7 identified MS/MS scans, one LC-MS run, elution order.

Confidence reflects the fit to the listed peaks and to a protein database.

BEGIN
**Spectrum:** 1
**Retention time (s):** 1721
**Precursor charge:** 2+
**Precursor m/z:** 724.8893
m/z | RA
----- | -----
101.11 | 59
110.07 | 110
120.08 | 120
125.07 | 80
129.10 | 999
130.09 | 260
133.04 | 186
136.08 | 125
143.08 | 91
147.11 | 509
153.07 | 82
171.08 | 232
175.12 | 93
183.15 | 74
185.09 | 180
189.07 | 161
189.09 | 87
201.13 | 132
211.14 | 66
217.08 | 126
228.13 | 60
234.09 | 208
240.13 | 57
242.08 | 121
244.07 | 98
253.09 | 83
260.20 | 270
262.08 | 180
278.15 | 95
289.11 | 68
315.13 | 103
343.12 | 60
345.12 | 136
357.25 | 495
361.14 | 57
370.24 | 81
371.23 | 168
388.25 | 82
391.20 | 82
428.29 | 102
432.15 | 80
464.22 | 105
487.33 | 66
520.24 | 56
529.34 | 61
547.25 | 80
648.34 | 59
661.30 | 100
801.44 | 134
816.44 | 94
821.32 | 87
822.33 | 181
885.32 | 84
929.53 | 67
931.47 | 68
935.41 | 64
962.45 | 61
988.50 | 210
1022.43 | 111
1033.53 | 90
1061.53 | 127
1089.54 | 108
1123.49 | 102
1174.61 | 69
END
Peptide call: KFDEKDQAVQLK (prob. 99%)
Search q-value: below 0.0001
Fragment assignments: y1+ = 147.11; y2+ = 260.20; y3+ = 388.25; y4+ = 487.33; y7+ = 801.44; y8+ = 929.53; b3+ = 391.20; b4+ = 520.24; b5+ = 648.34; b8+ = 962.45; b9+ = 1061.53; y1-H2O+ = 129.10; y1-NH3+ = 130.09; y3-H2O+ = 370.24; y3-NH3+ = 371.23; a1+ = 101.11; a9+ = 1033.53; int(DQA) = 315.13; immonium F = 120.08

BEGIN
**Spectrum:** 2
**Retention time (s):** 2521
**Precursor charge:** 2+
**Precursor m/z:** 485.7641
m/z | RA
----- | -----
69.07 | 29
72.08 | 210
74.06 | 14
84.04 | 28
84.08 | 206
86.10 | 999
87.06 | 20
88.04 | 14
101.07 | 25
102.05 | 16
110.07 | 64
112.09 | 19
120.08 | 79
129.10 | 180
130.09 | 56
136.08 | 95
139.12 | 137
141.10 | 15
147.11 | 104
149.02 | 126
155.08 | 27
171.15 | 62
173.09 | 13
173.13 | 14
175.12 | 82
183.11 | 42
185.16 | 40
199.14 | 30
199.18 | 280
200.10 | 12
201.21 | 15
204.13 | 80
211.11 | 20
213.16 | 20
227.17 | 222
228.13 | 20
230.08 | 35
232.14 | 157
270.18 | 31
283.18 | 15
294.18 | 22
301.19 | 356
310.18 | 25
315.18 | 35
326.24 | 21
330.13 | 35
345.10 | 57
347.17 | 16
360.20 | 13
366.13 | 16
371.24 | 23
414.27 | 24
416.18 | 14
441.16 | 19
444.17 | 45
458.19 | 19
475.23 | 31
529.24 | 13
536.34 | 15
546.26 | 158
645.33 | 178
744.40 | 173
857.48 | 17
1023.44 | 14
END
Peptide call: INDDVIPGK (prob. 99%)
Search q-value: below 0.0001
Fragment assignments: y1+ = 147.11; y2+ = 204.13; y3+ = 301.19; y4+ = 414.27; b2+ = 228.13; y1-H2O+ = 129.10; y1-NH3+ = 130.09; y3-H2O+ = 283.18; b2-NH3+ = 211.11; b4-NH3+ = 441.16; int(DDV) = 330.13; int(NDD) = 345.10; int(NDDV) = 444.17; immonium V = 72.08; immonium K-NH3 = 84.08; immonium L/I = 86.10; immonium N = 87.06; immonium D = 88.04
Another precursor seems to contribute: LLVVAQDGR, 2+, precursor 485.79. Ions: y1+ = 175.12; b2+ = 227.17; y2+ = 232.14; b3+ = 326.24; y3+ = 347.17; y4+ = 475.23; y5+ = 546.26; y6+ = 645.33; y7+ = 744.40; y8+ = 857.48

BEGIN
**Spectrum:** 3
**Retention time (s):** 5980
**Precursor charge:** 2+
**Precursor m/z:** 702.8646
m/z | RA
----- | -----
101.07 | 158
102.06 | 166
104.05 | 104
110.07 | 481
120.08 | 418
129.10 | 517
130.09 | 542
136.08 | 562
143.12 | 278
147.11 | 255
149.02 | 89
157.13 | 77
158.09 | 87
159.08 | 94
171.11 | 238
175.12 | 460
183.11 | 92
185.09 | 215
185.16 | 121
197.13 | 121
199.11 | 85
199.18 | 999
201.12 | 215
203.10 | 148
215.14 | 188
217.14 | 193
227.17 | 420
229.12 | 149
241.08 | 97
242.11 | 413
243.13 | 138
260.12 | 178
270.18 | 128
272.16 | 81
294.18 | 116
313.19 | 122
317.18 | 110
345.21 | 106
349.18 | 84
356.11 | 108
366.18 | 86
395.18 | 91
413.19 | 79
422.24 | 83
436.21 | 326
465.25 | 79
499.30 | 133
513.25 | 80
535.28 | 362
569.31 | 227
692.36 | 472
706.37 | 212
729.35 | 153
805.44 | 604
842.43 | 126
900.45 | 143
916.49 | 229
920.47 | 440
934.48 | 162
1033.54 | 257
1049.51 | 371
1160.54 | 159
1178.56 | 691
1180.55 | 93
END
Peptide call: LLNTYISDYFR (prob. 90%)
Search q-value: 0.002
Fragment assignments: y1+ = 175.12; b2+ = 227.17; b7+ = 805.44; b8+ = 920.47; y1-NH3+ = 158.09; y9-H2O+ = 1160.54; a2+ = 199.18; immonium F = 120.08; immonium Y = 136.08

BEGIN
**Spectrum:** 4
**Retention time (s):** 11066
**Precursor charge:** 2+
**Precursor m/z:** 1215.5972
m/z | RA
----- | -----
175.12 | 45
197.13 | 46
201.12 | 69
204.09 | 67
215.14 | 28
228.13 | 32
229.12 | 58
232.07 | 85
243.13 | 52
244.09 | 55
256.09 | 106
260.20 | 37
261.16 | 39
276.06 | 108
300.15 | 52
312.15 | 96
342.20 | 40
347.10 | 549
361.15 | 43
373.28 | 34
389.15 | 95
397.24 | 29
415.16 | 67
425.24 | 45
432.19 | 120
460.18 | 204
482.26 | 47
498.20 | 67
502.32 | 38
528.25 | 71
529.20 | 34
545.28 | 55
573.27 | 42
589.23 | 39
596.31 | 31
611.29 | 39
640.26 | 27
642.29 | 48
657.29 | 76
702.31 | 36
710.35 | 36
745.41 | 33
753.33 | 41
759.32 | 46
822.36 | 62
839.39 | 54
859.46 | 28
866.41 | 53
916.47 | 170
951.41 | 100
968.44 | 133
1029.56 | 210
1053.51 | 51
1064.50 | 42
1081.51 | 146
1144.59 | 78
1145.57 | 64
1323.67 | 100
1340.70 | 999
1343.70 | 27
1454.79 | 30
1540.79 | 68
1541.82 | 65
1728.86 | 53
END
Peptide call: AC(+57.02)DILEGMSIPVDLGNNEELIK (prob. 99%)
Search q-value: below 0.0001
Fragment assignments: y2+ = 260.20; y3+ = 373.28; y4+ = 502.32; y6+ = 745.41; y7+ = 859.46; y8+ = 916.47; y9+ = 1029.56; y10+ = 1144.59; y12+ = 1340.70; y14+ = 1540.79; y16+ = 1728.86; b2+ = 232.07; b3+ = 347.10; b4+ = 460.18; b5+ = 573.27; b6+ = 702.31; b7+ = 759.32; y12-NH3+ = 1323.67; a4+ = 432.19; a5+ = 545.28; int(PV) = 197.13; int(SI) = 201.12; int(LE-CO) = 215.14; int(DI) = 229.12; int(LE) = 243.13; int(NE) = 244.09; int(C(+57.02)D) = 276.06; int(LEG) = 300.15; int(PVD) = 312.15; int(DIL) = 342.20; int(C(+57.02)DI) = 389.15; int(SIPV) = 397.24; int(IPVD) = 425.24; int(PVDLG) = 482.26; int(PVDLGN) = 596.31

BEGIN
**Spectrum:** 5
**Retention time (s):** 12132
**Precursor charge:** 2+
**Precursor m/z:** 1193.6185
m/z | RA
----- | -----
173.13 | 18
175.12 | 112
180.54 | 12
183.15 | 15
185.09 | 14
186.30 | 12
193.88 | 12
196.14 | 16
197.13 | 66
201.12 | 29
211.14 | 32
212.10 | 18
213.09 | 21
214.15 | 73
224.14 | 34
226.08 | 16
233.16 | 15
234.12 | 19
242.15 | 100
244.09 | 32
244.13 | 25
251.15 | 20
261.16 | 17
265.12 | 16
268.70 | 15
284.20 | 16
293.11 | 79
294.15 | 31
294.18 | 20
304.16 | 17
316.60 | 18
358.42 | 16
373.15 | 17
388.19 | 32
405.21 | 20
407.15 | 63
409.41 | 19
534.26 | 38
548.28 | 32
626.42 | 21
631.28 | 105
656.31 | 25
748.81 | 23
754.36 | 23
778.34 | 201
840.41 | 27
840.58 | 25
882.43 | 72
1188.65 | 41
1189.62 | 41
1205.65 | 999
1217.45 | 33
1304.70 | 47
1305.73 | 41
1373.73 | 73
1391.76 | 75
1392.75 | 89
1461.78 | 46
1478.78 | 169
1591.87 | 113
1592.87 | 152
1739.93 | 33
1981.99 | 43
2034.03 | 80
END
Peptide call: QLYENFLSSVPLLGSLSAYER (prob. 99%)
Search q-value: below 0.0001
Fragment assignments: y1+ = 175.12; y2+ = 304.16; y8+ = 882.43; y11+ = 1205.65; y12+ = 1304.70; y13+ = 1391.76; y14+ = 1478.78; y15+ = 1591.87; y18+ = 1981.99; b2+ = 242.15; b3+ = 405.21; b4+ = 534.26; y14-NH3+ = 1461.78; b2-H2O+ = 224.14; b3-NH3+ = 388.19; b5-NH3+ = 631.28; b6-NH3+ = 778.34; b12-H2O+ = 1373.73; a2+ = 214.15; int(LS-CO) = 173.13; int(PL-CO) = 183.15; int(VP) = 197.13; int(LS) = 201.12; int(PL) = 211.14; int(EN-H2O) = 226.08; int(FL-CO) = 233.16; int(EN) = 244.09; int(FL) = 261.16; int(YE-CO) = 265.12; int(LLG) = 284.20; int(YE) = 293.11; int(YEN) = 407.15; y15+ iso1 = 1592.87

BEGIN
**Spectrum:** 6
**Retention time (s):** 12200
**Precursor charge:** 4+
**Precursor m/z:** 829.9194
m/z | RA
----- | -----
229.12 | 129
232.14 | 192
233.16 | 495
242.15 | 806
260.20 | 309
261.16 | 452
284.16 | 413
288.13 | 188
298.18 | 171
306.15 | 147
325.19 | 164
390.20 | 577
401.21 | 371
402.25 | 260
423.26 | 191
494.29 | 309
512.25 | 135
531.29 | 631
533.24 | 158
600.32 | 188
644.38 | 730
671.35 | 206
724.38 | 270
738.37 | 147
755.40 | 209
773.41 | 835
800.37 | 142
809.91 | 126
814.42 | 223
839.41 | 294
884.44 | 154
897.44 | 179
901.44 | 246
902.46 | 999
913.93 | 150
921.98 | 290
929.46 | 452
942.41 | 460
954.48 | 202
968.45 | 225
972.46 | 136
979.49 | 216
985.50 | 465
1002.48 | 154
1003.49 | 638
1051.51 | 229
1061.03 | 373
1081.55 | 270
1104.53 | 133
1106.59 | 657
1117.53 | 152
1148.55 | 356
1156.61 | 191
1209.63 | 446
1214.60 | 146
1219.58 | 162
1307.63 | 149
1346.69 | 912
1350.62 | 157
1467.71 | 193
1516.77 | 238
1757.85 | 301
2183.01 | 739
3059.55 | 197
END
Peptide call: ALGFTTLSTLQYDLM(+15.99)EGIHKLEDTEAYIK (prob. 90%)
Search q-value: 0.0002
Fragment assignments: y2+ = 260.20; y3+ = 423.26; y4+ = 494.29; y6+ = 724.38; y7+ = 839.41; y8+ = 968.45; y9+ = 1081.55; y10+ = 1209.63; y11+ = 1346.69; b3+ = 242.15; y14-H2O++ = 814.42; y17-NH3++ = 1002.48; b8-H2O+ = 773.41; int(GFT-H2O) = 288.13; int(GFT) = 306.15
Another precursor seems to contribute: FLEIYKDEAERFDTVLMDTTEELEQVR, 4+, precursor 830.66. Ions: b2+ = 261.16; b3+ = 390.20; y3+ = 402.25; y4+ = 531.29; y7+ = 902.46; y10+ = 1219.58

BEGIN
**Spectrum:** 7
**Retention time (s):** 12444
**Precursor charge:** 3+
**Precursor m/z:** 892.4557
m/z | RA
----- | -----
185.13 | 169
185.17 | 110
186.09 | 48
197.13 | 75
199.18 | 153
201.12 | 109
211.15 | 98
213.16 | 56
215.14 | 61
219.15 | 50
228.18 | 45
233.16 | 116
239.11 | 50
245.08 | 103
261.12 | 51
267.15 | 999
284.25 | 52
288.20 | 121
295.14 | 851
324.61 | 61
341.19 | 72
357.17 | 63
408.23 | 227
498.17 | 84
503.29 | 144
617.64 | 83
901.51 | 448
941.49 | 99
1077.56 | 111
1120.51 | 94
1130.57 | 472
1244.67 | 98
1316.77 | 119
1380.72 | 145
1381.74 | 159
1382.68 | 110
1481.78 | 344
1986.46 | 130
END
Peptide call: FFLIEDMANLTHLNDASVLENLR (prob. 90%)
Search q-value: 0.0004
Fragment assignments: y2+ = 288.20; y8+ = 901.51; y10+ = 1130.57; y12+ = 1380.72; y13+ = 1481.78; b2+ = 295.14; b3+ = 408.23; a2+ = 267.15; int(VL-CO) = 185.17; int(AN) = 186.09; int(LT-H2O) = 197.13; int(VL) = 213.16; int(LT) = 215.14; int(TH) = 239.11; int(ED) = 245.08

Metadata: The sample comes from Schistosoma mansoni. The sample: material: male posterior third (back end); time: adult, 45 days after mouse infection; sex: male. Protease for the digest: trypsin.